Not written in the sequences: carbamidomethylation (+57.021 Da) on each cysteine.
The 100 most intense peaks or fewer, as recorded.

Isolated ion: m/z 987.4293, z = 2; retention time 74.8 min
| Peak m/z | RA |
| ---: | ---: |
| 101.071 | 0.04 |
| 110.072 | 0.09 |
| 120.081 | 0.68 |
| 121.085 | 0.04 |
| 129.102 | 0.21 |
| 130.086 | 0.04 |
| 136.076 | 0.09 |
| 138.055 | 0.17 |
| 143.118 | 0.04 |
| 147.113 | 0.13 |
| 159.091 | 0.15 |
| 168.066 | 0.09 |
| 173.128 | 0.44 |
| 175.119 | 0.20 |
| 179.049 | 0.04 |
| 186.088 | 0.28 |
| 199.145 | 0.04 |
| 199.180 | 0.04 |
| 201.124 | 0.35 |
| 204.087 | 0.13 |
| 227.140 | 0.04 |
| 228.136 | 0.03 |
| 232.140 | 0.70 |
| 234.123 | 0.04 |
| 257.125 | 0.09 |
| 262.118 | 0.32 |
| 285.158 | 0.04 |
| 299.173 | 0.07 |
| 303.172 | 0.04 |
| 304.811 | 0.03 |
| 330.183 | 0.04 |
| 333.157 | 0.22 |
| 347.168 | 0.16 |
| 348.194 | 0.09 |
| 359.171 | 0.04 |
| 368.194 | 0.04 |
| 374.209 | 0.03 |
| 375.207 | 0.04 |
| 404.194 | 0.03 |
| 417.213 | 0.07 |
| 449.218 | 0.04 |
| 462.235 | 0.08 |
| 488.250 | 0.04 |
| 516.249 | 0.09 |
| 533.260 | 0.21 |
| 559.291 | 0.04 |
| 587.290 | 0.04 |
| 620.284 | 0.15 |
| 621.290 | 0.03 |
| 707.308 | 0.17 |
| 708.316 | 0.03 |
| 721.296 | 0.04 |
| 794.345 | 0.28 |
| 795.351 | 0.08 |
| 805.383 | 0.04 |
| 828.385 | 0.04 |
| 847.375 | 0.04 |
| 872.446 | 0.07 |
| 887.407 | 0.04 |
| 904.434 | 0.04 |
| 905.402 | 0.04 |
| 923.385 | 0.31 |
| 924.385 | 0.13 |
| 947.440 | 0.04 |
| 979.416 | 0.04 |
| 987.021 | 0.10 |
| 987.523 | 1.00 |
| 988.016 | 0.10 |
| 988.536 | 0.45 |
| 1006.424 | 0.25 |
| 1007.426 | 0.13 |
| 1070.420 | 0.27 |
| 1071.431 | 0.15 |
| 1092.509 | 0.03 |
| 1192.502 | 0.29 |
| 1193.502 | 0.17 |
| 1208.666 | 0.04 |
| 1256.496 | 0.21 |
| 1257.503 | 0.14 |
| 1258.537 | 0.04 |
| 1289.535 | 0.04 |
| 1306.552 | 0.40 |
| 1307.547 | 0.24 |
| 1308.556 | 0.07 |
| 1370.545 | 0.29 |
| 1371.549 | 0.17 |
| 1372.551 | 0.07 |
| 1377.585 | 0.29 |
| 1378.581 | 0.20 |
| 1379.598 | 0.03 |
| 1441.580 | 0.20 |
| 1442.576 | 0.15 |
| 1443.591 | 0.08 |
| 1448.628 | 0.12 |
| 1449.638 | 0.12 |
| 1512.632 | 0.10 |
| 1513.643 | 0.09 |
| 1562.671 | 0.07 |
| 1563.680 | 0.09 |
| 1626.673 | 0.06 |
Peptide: SLFNAANWM(+15.99)ESSSWDGR
Est. probability: 99%
Modified residues: oxidation on M9
Formula: C85H120N24O29S
Intensity explained: 67%
Protein match: Hydroxymethylglutaryl-CoA synthase, mitochondrial (HMGCS2, P54868)
Residues: 172-188
Species: Homo sapiens
Order not shown by the fragments: S1-L2, S13-W14
Assigned peaks: F immonium 120.081, F immonium 13C 121.085, W immonium 159.091, a2 173.128, y1 175.119, internal-NA 186.088, b2 201.124, y2 232.140, internal-FN-CO 234.123, internal-NAA 257.125, internal-FN 262.118, b3-H2O 330.183, internal-FNA 333.157, y3 347.168, b3 348.194, internal-FNAA 404.194, b4 462.235, b5-NH3 516.249, b6-NH3 587.290, y5 620.284, y5 13C 621.290, y6 707.308, y6 13C 708.316, y12(2+) 721.296, y7 794.345, y7 13C 795.351, b8-NH3 887.407, b8 904.434, y8 923.385, y8 13C 924.385, y9-CH4SO 1006.424, y9-CH4SO 13C 1007.426, y9 1070.420, y9 13C 1071.431, y10-CH4SO 1192.502, y10-CH4SO 13C 1193.502, y10 1256.496, y10 13C 1257.503, y11-CH4SO 1306.552, y11-CH4SO 13C 1307.547, y11-CH4SO 13C2 1308.556, y11 1370.545, y11 13C 1371.549, y11 13C2 1372.551, y12-CH4SO 1377.585, y12-CH4SO 13C 1378.581, y13-CH4SO 1448.628, y13-CH4SO 13C 1449.638, y13 1512.632, y13 13C 1513.643, y14-CH4SO 1562.671, b14-CH4SO 1563.680, y14 1626.673

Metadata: Species: Homo sapiens. Experimental condition: material: liver tissue; method: LC-MS/MS, Q Exactive HF. The fragmentation method was HCD.